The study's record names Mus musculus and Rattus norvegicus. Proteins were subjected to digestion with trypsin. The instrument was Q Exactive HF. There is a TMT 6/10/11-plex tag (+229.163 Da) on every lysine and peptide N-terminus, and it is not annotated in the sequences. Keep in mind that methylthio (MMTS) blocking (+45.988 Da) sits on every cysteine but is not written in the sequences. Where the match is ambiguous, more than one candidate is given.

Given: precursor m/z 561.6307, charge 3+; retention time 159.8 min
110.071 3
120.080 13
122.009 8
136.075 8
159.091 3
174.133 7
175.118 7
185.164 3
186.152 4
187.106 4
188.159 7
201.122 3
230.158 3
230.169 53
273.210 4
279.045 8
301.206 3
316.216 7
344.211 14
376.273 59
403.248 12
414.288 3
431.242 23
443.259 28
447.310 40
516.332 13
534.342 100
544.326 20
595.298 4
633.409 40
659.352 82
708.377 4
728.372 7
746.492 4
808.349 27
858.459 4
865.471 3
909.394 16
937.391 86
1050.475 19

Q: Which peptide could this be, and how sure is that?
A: NSLDCEIVSAK [near certain, 99%]

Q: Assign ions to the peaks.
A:
376.27  y1
447.31  y2
534.34  y3
633.41  y4
746.49  y5
344.21  b1
431.24  b2
544.33  b3
659.35  b4
808.35  b5
937.39  b6
1050.48  b7
316.22  a1
403.25  a2
516.33  a3
909.39  a6
187.11  int(VS)
201.12  int(SL)
279.05  int(CE)
230.17  whole tag